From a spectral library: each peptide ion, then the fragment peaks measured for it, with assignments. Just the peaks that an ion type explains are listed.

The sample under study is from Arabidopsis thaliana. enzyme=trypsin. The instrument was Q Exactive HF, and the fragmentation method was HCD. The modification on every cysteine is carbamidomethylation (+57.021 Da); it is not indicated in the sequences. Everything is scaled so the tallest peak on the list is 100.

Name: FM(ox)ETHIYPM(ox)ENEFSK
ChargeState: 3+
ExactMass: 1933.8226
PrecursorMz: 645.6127
x: [110.072,120.081,129.102,130.087,136.076,147.113,234.145,331.632,368.156,388.177,481.241,499.219,624.290,662.261,711.345,753.345,775.343,933.424,938.398,997.427,1160.489]
i: [12,100,62,11,76,23,23,24,10,10,10,69,11,46,9,28,33,32,13,60,11]
label: ["immonium H","immonium F","y1-H2O","y1-NH3","immonium Y","y1","y2","b5^2","ETH internal","b6^2","ETHI internal","y8^2","y5","b5","b6-CH4SO","y6","b6","y8-CH4SO","b7","y8","y9"]
Match confidence: secure

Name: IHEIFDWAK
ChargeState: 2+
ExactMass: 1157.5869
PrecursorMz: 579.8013
x: [102.056,110.072,120.081,129.102,130.086,147.113,159.091,201.123,215.139,218.151,223.155,243.135,251.150,267.109,380.193,404.230,523.259,666.331,779.411,890.436,908.452]
i: [18,54,20,77,20,41,17,13,33,17,25,36,100,14,41,34,60,14,25,13,62]
label: ["immonium E","immonium H","immonium F","y1-H2O","y1-NH3","y1","immonium W","y2-NH3","EI-CO internal","y2","a2","EI internal","b2","HE internal","b3","y3","y8^2","y5","y6","y7-H2O","y7"]
Match confidence: secure

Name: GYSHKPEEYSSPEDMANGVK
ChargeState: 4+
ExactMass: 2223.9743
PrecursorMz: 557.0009
x: [104.053,110.072,129.103,130.087,136.076,147.113,193.098,221.095,227.103,303.202,342.131,417.245,480.728,488.283,580.755,589.759,619.320,624.268,633.272,734.353,863.391]
i: [19,19,33,20,100,27,24,8,25,9,36,11,26,73,9,18,29,32,45,70,10]
label: ["immonium M","immonium H","y1-H2O","y1-NH3","immonium Y","y1","a2","b2","PE internal","y3","PED internal","y4","y9^2","y5","b10-H2O^2","b10^2","y6","b11-H2O^2","b11^2","y7","y8"]
Match confidence: secure

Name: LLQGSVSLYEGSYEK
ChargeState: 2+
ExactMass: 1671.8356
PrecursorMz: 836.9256
x: [101.071,129.102,130.086,147.113,186.087,199.180,227.175,355.234,439.219,583.273,712.313,714.836,875.385,988.456,1075.495,1261.594,1318.615,1429.646,1446.663]
i: [39,12,11,30,11,83,45,23,11,50,33,36,60,27,92,31,100,22,22]
label: ["immonium Q","y1-H2O","y1-NH3","y1","QG internal","a2","b2","b3","y3","y5","y6","y13-H2O^2","y7","y8","y9","y11","y12","y13-NH3","y13"]
Match confidence: secure

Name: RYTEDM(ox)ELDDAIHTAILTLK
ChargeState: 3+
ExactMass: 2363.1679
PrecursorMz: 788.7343
x: [110.072,129.102,130.086,147.113,215.139,243.134,260.197,361.245,439.779,448.781,474.330,540.845,550.265,598.361,642.753,658.448,665.288,759.497,767.399,782.727,803.341,853.873,880.386,889.383,896.559,941.364,945.937,1002.472,1043.995,1169.474,1284.500,1355.547,1468.628]
i: [58,54,42,88,15,24,36,35,25,80,16,19,15,18,17,30,31,63,100,45,22,21,17,25,88,46,30,25,31,18,25,32,32]
label: ["immonium H","y1-H2O","y1-NH3","y1","LT internal","EL internal","y2","y3","y8-H2O^2","y8^2","y4","y10^2","b4","y11^2","b10^2","y6","b5","y7","prec-CH4SO^3","prec-H2O^3","b13^2","b14^2","b15-H2O^2","b15^2","y8","b7","b16^2","b17^2","b18-H2O^2","b9","b10","b11","b12"]
Match confidence: secure

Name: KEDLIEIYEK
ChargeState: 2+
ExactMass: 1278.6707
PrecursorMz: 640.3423
x: [101.108,102.055,129.102,130.086,136.076,147.113,240.135,241.118,243.134,258.145,276.155,293.113,355.161,356.146,373.171,439.219,458.260,471.248,486.255,552.304,599.334,631.830,681.347,711.355,728.382,794.430,813.477,841.467,907.517,1022.540,1133.575,1151.585]
i: [6,6,100,20,23,36,31,10,6,32,26,6,5,7,14,39,5,11,7,22,10,34,25,6,17,18,4,20,14,41,12,43]
label: ["a1","immonium E","y1-H2O","y1-NH3","immonium Y","y1","b2-H2O","b2-NH3","IE internal","b2","y2","YE internal","b3-H2O","b3-NH3","b3","y3","a4","EDLI internal","b4","y4","b5","prec-NH3^2","y5","b6-NH3","b6","y6","a7","b7","y7","y8","b9","y9"]
Match confidence: secure